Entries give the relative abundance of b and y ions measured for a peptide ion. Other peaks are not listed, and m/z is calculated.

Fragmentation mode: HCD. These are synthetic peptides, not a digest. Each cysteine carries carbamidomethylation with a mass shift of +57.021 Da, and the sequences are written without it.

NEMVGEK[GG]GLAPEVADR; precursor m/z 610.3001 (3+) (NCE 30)
175.119[11.0](y(1)) 244.093[34.0](b(2)) 343.677[51.0](y(6)^2+) 361.183[11.0](y(3)) 375.133[28.0](b(3)) 379.196[6.0](y(7)^2+) 460.251[23.0](y(4)) 474.202[7.0](b(4)) 585.317[11.0](y(10)^2+) 589.294[17.0](y(5))
678.349[9.0](y(12)^2+) 686.347[100.0](y(6)) 727.884[7.0](y(13)^2+) 757.384[29.0](y(7)) 793.404[8.0](y(14)^2+) 870.468[4.0](y(8)) 927.489[27.0](y(9)) 959.425[4.0](b(8))

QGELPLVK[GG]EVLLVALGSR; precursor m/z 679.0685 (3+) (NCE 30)
175.119[5.0](y(1)) 186.087[8.0](b(2)) 262.151[3.0](y(2)) 301.685[2.0](y(6)^2+) 315.130[34.0](b(3)) 319.172[28.0](y(3)) 428.214[16.0](b(4)) 432.257[34.0](y(4)) 503.294[83.0](y(5)) 525.267[4.0](b(5))
554.803[2.0](b(9)^2+) 602.362[100.0](y(6)) 638.351[10.0](b(6)) 649.893[14.0](y(11)^2+) 699.427[8.0](y(12)^2+) 715.446[88.0](y(7)) 737.419[24.0](b(7)) 755.969[3.0](y(13)^2+) 804.496[52.0](y(14)^2+) 828.530[78.0](y(8))
861.038[6.0](y(15)^2+) 927.599[29.0](y(9)) 954.070[1.0](y(17)^2+) 979.557[2.0](b(8)) 1056.641[22.0](y(10)) 1108.600[3.0](b(9)) 1207.668[2.0](b(10)) 1298.779[6.0](y(11)) 1397.848[1.0](y(12))

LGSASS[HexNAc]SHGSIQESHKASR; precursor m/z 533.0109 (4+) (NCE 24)
171.113[40.0](b(2)) 258.145[11.0](b(3)) 329.182[2.0](b(4)) 343.191[5.0](y(6)^2+) 461.283[4.0](y(4)) 571.943[3.0](y(14)^3+) 600.310[19.0](y(11)^2+) 600.954[26.0](y(15)^3+) 624.633[13.0](y(16)^3+) 653.644[57.0](y(17)^3+)
668.839[11.0](y(12)^2+) 672.651[100.0](y(18)^3+) 712.355[16.0](y(13)^2+)

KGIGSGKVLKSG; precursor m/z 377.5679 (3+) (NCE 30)
163.071[100.0](y(2)) 186.124[50.0](b(2)) 252.163[16.7](y(5)^2+) 291.166[72.2](y(3)) 356.229[16.7](b(4)) 388.237[16.7](y(8)^2+) 404.250[100.0](y(4)) 416.748[44.4](y(9)^2+) 420.769[11.1](b(9)^2+) 473.290[27.8](y(10)^2+)
500.283[38.9](b(6)) 501.801[88.9](y(11)^2+) 503.319[61.1](y(5)) 628.378[38.9](b(7)) 688.435[16.7](y(7)) 775.467[16.7](y(8)) 832.489[66.6](y(9)) 840.530[27.8](b(9))

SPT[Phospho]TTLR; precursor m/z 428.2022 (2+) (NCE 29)
175.119[21.0](y(1)) 185.092[55.0](b(2)) 245.653[4.0](y(4)^2+) 288.203[10.0](y(2)) 366.106[6.0](b(3)) 384.686[100.0](y(6)^2+) 389.251[32.0](y(3)) 490.298[70.0](y(4)) 671.312[7.0](y(5)) 681.286[2.0](b(6))

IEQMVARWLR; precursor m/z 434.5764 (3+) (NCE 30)
175.119[17.0](y(1)) 243.134[6.0](b(2)) 288.203[3.0](y(2)) 351.214[6.0](y(5)^2+) 400.748[6.0](y(6)^2+) 466.268[17.0](y(7)^2+) 474.282[3.0](y(3)) 530.298[87.0](y(8)^2+) 594.819[100.0](y(9)^2+)

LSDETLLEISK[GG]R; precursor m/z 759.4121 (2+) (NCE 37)
175.119[27.0](y(1)) 201.123[11.0](b(2)) 316.150[10.0](b(3)) 417.257[6.0](y(2)) 445.193[3.0](b(4)) 504.289[28.0](y(3)) 546.241[8.0](b(5)) 617.373[43.0](y(4)) 659.325[4.0](b(6)) 702.870[4.0](y(11)^2+)
746.416[72.0](y(5)) 859.500[100.0](y(6)) 972.584[46.0](y(7)) 1073.631[34.0](y(8)) 1202.674[12.0](y(9)) 1317.701[12.0](y(10)) 1404.733[9.0](y(11))

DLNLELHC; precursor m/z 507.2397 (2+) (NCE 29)
179.048[10.0](y(1)) 229.118[61.0](b(2)) 316.107[65.0](y(2)) 336.163[3.0](y(5)^2+) 343.161[39.0](b(3)) 393.184[4.0](y(6)^2+) 429.191[42.0](y(3)) 449.726[2.0](y(7)^2+) 456.245[5.0](b(4)) 558.234[51.0](y(4))
585.288[2.0](b(5)) 671.318[48.0](y(5)) 785.361[100.0](y(6))

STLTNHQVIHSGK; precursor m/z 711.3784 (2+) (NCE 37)
147.113[25.0](y(1)) 189.087[34.0](b(2)) 204.134[29.0](y(2)) 291.166[100.0](y(3)) 302.171[7.0](b(3)) 403.219[9.0](b(4)) 428.225[63.0](y(4)) 453.251[13.0](y(8)^2+) 510.273[5.0](y(9)^2+) 517.262[3.0](b(5))
541.309[24.0](y(5)) 560.797[7.0](y(10)^2+) 566.299[11.0](b(10)^2+) 617.339[9.0](y(11)^2+) 638.326[5.0](b(12)^2+) 640.378[25.0](y(6)) 654.321[21.0](b(6)) 667.862[5.0](y(12)^2+) 768.436[16.0](y(7)) 782.379[38.0](b(7))
881.448[45.0](b(8)) 905.495[25.0](y(8)) 994.532[38.0](b(9)) 1019.538[15.0](y(9)) 1120.586[13.0](y(10)) 1131.591[5.0](b(10))

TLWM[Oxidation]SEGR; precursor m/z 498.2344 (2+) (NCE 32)
175.119[5.2](y(1)) 215.139[25.0](b(2)) 232.140[16.7](y(2)) 361.183[6.2](y(3)) 391.169[30.2](y(6)^2+) 401.218[4.2](b(3)) 447.711[3.1](y(7)^2+) 448.215[57.3](y(4)) 548.254[3.1](b(4)) 595.250[68.8](y(5))
781.330[100.0](y(6)) 894.414[3.1](y(7))

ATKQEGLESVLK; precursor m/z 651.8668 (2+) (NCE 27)
147.113[30.0](y(1)) 260.197[26.7](y(2)) 301.187[13.3](b(3)) 429.246[26.7](b(4)) 446.297[16.7](y(4)) 558.288[20.0](b(5)) 565.824[100.0](y(10)^2+) 575.340[10.0](y(5)) 616.348[33.3](y(11)^2+) 745.445[43.3](y(7))
874.488[53.3](y(8)) 1002.547[73.3](y(9)) 1043.537[20.0](b(10)) 1130.642[13.3](y(10)) 1156.621[10.0](b(11))

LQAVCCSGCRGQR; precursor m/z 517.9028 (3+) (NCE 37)
175.119[19.0](y(1)) 242.150[17.0](b(2)) 313.187[6.0](b(3)) 360.199[7.0](y(3)) 410.696[6.0](y(7)^2+) 490.711[13.0](y(8)^2+) 570.726[29.0](y(9)^2+) 620.261[27.0](y(10)^2+) 655.779[100.0](y(11)^2+) 719.808[15.0](y(12)^2+)

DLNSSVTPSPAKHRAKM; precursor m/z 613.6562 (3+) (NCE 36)
150.058[6.0](y(1)) 229.118[57.0](b(2)) 278.153[3.0](y(2)) 321.679[2.0](y(5)^2+) 343.161[20.0](b(3)) 349.190[3.0](y(3)) 385.726[3.0](y(6)^2+) 421.245[1.0](y(7)^2+) 430.193[8.0](b(4)) 469.771[45.0](y(8)^2+)
505.292[8.0](y(4)) 513.287[19.0](y(9)^2+) 561.814[100.0](y(10)^2+) 612.338[76.0](y(11)^2+) 642.350[20.0](y(5)) 661.872[30.0](y(12)^2+) 705.388[39.0](y(13)^2+) 748.904[39.0](y(14)^2+) 770.445[6.0](y(6)) 805.925[41.0](y(15)^2+)
841.482[3.0](y(7)) 938.535[17.0](y(8)) 1025.567[6.0](y(9)) 1122.620[31.0](y(10)) 1223.668[5.0](y(11))

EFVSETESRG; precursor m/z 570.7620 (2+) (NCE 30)
232.140[3.0](y(2)) 277.118[38.0](b(2)) 319.172[13.0](y(3)) 376.187[3.0](b(3)) 432.707[2.0](y(8)^2+) 448.215[10.0](y(4)) 549.263[45.0](y(5)) 678.305[24.0](y(6)) 765.337[100.0](y(7)) 864.406[41.0](y(8))